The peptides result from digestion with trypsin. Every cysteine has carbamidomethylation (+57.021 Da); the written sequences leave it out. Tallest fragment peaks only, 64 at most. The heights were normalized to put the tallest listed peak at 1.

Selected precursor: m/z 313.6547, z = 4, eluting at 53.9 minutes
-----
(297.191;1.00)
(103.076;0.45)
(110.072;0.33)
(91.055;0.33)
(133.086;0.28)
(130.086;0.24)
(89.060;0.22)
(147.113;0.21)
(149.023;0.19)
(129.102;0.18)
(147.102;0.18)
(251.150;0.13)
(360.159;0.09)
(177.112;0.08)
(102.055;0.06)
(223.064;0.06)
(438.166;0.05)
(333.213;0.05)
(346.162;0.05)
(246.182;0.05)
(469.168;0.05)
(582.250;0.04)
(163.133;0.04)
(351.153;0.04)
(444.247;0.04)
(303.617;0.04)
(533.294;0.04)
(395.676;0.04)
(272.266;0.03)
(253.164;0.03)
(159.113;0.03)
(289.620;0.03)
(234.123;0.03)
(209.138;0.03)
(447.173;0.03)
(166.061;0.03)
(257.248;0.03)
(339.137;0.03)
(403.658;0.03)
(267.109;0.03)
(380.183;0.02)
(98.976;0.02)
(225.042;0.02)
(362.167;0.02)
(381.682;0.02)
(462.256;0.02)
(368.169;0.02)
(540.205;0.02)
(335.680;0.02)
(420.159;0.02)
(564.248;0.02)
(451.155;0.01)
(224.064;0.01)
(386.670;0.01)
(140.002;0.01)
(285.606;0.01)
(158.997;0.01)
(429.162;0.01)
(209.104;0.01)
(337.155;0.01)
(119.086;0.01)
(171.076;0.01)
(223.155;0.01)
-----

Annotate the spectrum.
147.113: y1
246.182: y2
333.213: y3
462.256: y4
533.294: y5
335.680: y6 2+
251.150: b2
582.250: b5
360.159: b6 2+
395.676: b7 2+
129.102: y1-H2O
130.086: y1-NH3
444.247: y4-H2O
351.153: b6-H2O 2+
386.670: b7-H2O 2+
223.155: a2
469.168: internal HESD
102.055: immonium E
110.072: immonium H

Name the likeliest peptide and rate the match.
LHESDHAESVK
Confidence in the match: very high, 99%
Other candidates: none in contention

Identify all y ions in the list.
y1, y2, y3, y4, y5 and y6.

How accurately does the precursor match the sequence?
Calculated m/z 313.6546 implies an error of +0.5 ppm.